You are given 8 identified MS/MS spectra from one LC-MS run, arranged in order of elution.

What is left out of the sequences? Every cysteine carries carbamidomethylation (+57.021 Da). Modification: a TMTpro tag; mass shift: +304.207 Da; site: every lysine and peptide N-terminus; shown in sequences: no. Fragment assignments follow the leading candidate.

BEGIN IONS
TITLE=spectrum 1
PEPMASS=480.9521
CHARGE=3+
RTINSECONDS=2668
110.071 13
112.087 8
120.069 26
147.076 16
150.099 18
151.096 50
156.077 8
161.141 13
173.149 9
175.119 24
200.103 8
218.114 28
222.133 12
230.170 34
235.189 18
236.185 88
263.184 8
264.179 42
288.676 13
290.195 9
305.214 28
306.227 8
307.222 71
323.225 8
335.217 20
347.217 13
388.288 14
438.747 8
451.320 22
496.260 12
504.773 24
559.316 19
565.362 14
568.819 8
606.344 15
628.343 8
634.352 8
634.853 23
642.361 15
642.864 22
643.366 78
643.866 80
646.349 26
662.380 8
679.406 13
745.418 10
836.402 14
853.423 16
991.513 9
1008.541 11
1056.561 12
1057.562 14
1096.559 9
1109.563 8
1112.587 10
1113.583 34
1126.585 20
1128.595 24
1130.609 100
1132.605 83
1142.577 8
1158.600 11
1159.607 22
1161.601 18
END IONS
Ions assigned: Imm-R-NH3 at 112.087 | b2²⁺ at 288.676 | intact tag at 305.214 | b5²⁺ at 438.747 | y1 at 451.320 | b2-NH3 at 559.316 | y2 at 565.362 | b3-NH3 at 646.349 | y3-NH3 at 662.380 | y3 at 679.406 | b4-NH3 at 745.418
Candidate: RDSVNNK
Certainty: good

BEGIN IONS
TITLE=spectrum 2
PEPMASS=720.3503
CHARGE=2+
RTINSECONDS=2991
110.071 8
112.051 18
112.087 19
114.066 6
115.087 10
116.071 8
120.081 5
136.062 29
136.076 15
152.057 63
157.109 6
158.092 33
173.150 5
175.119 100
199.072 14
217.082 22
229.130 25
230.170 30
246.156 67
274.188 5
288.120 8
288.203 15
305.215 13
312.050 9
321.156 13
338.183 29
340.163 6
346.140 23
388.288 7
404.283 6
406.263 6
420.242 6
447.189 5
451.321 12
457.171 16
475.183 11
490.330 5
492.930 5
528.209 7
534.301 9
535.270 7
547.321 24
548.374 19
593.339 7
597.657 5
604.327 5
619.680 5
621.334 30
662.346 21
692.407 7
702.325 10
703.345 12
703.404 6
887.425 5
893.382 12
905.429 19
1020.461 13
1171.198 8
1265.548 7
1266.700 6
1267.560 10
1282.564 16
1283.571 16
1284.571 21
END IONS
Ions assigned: Imm-R-NH3 at 112.087 | y1-H2O at 157.109 | y1-NH3 at 158.092 | y1 at 175.119 | y2 at 274.188 | intact tag at 305.215 | b1 at 420.242 | b2 at 535.270 | y5 at 547.321 | y6 at 662.346 | y8-H2O at 887.425 | b5 at 893.382 | y8 at 905.429 | y9 at 1020.461
Candidate: DDQDDVSSVR
Certainty: firm

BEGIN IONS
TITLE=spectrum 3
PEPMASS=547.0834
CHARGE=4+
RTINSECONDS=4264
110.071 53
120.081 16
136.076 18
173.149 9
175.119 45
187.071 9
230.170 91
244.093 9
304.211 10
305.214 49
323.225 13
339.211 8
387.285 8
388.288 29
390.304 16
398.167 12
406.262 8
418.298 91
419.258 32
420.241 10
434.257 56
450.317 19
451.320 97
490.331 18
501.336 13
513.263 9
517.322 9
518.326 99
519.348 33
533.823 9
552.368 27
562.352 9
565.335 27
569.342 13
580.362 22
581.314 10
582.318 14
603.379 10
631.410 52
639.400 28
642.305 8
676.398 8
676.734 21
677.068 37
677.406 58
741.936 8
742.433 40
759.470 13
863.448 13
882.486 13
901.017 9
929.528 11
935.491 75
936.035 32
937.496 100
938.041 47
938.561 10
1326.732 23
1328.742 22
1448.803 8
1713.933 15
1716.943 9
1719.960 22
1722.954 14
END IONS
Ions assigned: y1 at 175.119 | y2²⁺ at 304.211 | intact tag at 305.214 | b4²⁺ at 533.823 | b5²⁺ at 569.342 | y10 at 1448.803
Candidate: KAEEAVNEVKR
Certainty: good

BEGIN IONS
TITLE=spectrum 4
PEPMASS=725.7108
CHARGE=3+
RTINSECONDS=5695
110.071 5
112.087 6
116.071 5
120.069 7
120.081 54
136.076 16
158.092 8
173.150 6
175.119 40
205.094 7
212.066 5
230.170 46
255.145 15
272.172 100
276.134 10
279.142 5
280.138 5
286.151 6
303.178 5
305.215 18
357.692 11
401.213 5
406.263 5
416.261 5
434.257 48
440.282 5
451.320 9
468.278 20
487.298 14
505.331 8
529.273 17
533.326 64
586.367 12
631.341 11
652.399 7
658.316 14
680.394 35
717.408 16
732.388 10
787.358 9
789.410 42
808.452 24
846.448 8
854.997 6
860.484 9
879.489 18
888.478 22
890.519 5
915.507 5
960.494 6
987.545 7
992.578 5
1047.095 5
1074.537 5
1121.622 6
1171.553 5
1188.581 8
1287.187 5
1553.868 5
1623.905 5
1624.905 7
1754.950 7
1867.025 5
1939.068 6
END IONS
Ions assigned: Imm-R-NH3 at 112.087 | Imm-Y at 136.076 | y1-NH3 at 158.092 | y1 at 175.119 | y2-NH3 at 286.151 | y2 at 303.178 | intact tag at 305.215 | y3 at 416.261 | a1 at 440.282 | b1 at 468.278 | y4 at 487.298 | y5 at 586.367 | b2 at 631.341 | y6 at 717.408 | b3 at 732.388 | b4 at 789.410 | y7 at 846.448 | a5 at 860.484 | b5 at 888.478 | y8 at 960.494 | b6 at 987.545 | y9 at 1074.537 | y10-NH3 at 1171.553 | y10 at 1188.581
Candidate: YYTGVVNNNEMVALQR
Certainty: firm
Likely interfering peptide: EVFQALEAGKKEEQEPR [z=4] - y2 at 272.172 | y3 at 401.213 | y4 at 529.273 | b2 at 533.326 | y5 at 658.316 | b3 at 680.394 | y6 at 787.358 | b4 at 808.452 | b5 at 879.489 | b6 at 992.578 | b7 at 1121.622

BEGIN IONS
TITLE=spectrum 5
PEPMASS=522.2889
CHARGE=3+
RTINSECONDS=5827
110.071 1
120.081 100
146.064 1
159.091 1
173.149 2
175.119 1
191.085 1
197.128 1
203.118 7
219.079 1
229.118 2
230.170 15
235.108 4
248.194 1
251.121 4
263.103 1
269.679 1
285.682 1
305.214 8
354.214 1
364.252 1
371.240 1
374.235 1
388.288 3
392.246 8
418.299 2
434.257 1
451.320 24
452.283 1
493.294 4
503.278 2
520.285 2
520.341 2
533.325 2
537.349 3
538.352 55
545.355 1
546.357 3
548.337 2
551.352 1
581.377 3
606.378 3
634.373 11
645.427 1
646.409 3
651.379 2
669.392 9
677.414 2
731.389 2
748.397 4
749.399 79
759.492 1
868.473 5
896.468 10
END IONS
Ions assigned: Imm-F at 120.081 | internal MS-CO at 191.085 | internal MS at 219.079 | internal LD at 229.118 | internal DF-CO at 235.108 | internal DF at 263.103 | y2²⁺ at 269.679 | intact tag at 305.214 | a1 at 364.252 | b1 at 392.246 | y1 at 451.320 | a2 at 493.294 | b2-H2O at 503.278 | y2-H2O at 520.341 | y2 at 538.352 | a3 at 606.378 | b3 at 634.373 | y3-H2O at 651.379 | y3 at 669.392 | b4-H2O at 731.389 | b4 at 749.399 | a5 at 868.473 | b5 at 896.468
Candidate: SELDFMSK
Certainty: firm

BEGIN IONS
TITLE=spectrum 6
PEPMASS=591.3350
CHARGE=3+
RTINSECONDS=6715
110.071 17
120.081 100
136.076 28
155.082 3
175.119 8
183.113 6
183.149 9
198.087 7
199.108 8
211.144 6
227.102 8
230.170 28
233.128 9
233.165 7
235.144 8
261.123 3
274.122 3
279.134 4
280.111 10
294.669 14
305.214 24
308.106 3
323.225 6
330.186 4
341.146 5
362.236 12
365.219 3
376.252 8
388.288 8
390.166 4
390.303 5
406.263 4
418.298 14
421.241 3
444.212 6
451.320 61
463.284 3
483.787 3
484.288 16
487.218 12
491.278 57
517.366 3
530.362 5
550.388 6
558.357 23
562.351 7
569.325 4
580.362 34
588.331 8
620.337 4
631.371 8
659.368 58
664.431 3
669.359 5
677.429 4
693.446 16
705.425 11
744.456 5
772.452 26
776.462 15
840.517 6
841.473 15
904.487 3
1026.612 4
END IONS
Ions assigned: Imm-F at 120.081 | internal LC at 274.122 | internal CF-CO at 280.111 | intact tag at 305.214 | internal CF at 308.106 | b1 at 376.252 | y1 at 451.320 | a2 at 463.284 | b2 at 491.278 | y2-H2O at 562.351 | y2 at 580.362 | b3 at 588.331 | a4 at 631.371 | b4 at 659.368 | y3 at 693.446 | a5 at 744.456 | b5 at 772.452 | y4 at 840.517
Candidate: ADPALCFLEK
Certainty: firm
Likely interfering peptide: GPVFAPPYEPLPENVK [z=4] - y2 at 550.388 | b3 at 558.357 | y3 at 664.431 | b4 at 705.425 | b5 at 776.462

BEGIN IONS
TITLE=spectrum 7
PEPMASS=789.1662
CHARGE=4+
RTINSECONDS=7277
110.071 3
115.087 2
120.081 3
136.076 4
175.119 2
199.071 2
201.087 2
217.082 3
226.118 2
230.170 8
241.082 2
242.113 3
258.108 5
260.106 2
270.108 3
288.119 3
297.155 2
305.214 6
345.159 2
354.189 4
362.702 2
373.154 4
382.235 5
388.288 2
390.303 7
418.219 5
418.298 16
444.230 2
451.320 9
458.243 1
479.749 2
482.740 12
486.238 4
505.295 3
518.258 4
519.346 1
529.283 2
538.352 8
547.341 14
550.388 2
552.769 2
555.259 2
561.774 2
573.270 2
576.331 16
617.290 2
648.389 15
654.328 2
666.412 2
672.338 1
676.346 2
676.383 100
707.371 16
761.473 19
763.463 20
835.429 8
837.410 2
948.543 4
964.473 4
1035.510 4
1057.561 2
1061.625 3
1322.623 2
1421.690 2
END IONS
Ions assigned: internal PSG at 242.113 | internal EAS-H2O at 270.108 | internal EAS at 288.119 | intact tag at 305.214 | internal PSGM at 373.154 | y4²⁺ at 382.235 | y1 at 451.320 | internal PSGML at 486.238 | b2 at 505.295 | y2 at 538.352 | internal PSGMLS at 573.270 | b3 at 576.331 | y3 at 666.412 | b4 at 707.371 | y4 at 763.463 | b5 at 835.429 | y6 at 948.543 | b6 at 964.473 | b7 at 1035.510 | y7 at 1061.625 | b10 at 1322.623 | b11 at 1421.690
Candidate: AEAMQEASEAVPSGMLSVLGQPQSK
Certainty: firm

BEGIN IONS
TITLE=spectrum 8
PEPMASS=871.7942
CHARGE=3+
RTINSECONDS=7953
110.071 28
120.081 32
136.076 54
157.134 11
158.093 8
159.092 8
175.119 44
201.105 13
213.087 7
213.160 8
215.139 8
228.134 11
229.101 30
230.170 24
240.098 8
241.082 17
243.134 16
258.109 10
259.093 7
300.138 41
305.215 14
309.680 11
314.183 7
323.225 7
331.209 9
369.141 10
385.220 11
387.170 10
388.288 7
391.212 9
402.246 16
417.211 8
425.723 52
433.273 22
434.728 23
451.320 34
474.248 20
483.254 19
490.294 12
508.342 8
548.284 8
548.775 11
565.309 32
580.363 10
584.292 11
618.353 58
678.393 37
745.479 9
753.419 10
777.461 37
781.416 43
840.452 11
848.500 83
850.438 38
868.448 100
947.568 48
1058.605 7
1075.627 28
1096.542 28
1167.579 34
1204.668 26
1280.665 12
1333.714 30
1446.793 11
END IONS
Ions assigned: Imm-Y at 136.076 | y1-NH3 at 158.093 | y1 at 175.119 | internal PM-CO at 201.105 | internal VI at 213.160 | internal IE-CO at 215.139 | internal QV at 228.134 | internal PM at 229.101 | internal EQ-H2O at 240.098 | internal EE-H2O at 241.082 | internal IE at 243.134 | internal EQ at 258.109 | internal EE at 259.093 | internal PMA at 300.138 | intact tag at 305.215 | y3-NH3 at 314.183 | y3 at 331.209 | y4-NH3 at 385.220 | internal SPMA at 387.170 | y4 at 402.246 | b1 at 433.273 | b2 at 490.294 | y5-NH3 at 548.284 | y5 at 565.309 | b3 at 618.353 | y6 at 678.393 | a4 at 753.419 | y7 at 777.461 | b4 at 781.416 | a5 at 840.452 | y8 at 848.500 | b5-H2O at 850.438 | b5 at 868.448 | y9 at 947.568 | y10-NH3 at 1058.605 | y10 at 1075.627 | b7 at 1096.542 | b8 at 1167.579 | y11 at 1204.668 | b9 at 1280.665 | y12 at 1333.714 | y13 at 1446.793
Candidate: QGQYSPMAIEEQVAVIYAGVR
Certainty: firm

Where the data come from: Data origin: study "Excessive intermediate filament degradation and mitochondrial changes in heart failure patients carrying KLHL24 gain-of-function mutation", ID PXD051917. The analysed material came from Homo sapiens. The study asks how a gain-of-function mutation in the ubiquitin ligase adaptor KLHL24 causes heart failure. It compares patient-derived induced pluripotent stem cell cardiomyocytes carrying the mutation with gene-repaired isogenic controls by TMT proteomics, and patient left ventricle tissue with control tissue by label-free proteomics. Protease used: trypsin. Instrument = Orbitrap Exploris 480; fragmentation = HCD.